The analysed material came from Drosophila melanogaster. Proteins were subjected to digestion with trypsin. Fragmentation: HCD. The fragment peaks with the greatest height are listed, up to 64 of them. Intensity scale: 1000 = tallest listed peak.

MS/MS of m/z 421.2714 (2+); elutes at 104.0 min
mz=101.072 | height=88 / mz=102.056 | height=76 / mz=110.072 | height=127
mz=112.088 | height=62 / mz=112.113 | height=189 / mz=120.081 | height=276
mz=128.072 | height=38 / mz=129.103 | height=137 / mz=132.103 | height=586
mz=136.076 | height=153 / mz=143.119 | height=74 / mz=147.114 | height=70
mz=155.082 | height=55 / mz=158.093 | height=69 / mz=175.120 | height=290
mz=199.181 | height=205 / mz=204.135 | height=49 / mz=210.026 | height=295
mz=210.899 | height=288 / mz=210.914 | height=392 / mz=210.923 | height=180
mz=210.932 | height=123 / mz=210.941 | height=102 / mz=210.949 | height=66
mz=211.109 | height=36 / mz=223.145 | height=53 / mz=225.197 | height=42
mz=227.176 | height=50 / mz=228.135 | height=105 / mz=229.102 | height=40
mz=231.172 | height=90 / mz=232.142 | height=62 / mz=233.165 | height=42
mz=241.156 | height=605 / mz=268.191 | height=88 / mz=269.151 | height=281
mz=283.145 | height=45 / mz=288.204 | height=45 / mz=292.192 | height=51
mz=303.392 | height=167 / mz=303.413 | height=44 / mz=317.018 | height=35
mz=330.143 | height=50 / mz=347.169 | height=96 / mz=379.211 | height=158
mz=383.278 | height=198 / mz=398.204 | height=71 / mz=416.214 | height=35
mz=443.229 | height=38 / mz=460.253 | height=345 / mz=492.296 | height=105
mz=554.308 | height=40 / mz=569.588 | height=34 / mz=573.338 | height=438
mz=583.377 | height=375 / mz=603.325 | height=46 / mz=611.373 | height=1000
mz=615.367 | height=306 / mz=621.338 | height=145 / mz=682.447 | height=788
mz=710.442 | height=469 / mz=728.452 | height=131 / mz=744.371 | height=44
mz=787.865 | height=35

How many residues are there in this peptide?
The peptide is 7 residues long.

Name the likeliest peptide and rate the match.
  LIRPMVL, probability 95%

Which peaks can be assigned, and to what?
112.088	imm R-NH3
132.103	y1
199.181	a2
227.176	b2
231.172	y2
383.278	b3
583.377	a5
611.373	b5
615.367	y5
682.447	a6
710.442	b6
728.452	y6

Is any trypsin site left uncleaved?
Zero.

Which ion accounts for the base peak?
For m/z 611.373, the assignment is b5: the first 5 residues (LIRPM), charge 1+.

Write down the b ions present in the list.
b2, b3, b5 and b6.

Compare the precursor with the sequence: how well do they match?
The calculated m/z is 421.2700, so the error is +3.2 ppm.